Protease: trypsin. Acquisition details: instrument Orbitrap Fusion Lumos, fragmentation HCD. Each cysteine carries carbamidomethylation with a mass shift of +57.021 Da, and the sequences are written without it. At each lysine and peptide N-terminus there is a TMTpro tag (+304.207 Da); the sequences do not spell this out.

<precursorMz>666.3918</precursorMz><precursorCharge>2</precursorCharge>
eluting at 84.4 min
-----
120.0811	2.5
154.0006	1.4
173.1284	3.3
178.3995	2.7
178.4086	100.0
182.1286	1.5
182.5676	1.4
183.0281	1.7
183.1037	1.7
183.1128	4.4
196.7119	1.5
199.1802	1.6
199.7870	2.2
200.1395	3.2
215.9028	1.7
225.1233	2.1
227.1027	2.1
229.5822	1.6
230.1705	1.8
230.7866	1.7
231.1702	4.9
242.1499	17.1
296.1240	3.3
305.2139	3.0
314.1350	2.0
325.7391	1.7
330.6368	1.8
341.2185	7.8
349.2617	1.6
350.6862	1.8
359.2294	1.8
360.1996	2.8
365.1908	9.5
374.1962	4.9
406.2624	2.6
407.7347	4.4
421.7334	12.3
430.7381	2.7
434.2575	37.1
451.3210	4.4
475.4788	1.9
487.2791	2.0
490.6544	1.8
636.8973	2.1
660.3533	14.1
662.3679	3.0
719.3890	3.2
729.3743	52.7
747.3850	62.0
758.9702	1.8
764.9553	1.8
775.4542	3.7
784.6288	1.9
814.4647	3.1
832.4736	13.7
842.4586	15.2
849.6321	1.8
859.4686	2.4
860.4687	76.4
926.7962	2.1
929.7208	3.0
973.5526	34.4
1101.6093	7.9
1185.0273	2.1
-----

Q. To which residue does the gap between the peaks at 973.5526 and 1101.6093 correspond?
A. They sit 128.0567 apart, and that matches glutamine (Q) (residue mass 128.0586).

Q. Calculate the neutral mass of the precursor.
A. 1330.769 Da, where the mass equals 2 times (m/z − 1.00728).

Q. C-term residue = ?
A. Leucine or isoleucine, L/I.

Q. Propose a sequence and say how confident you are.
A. EPESILQVL
Assignment confidence: high, 99%

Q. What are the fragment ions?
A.
227.1027: internal PE
231.1702: y2+
242.1499: internal LQ
296.1240: internal PES-H2O
305.2139: whole tag
314.1350: internal PES
341.2185: y3-H2O+
359.2294: y3+
406.2624: a1+
434.2575: b1+
660.3533: b3+
719.3890: a4+
729.3743: b4-H2O+
747.3850: b4+
832.4736: a5+
842.4586: b5-H2O+
860.4687: b5+
973.5526: b6+
1101.6093: b7+

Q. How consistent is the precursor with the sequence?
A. Error +1.6 ppm vs. calculated m/z 666.3907.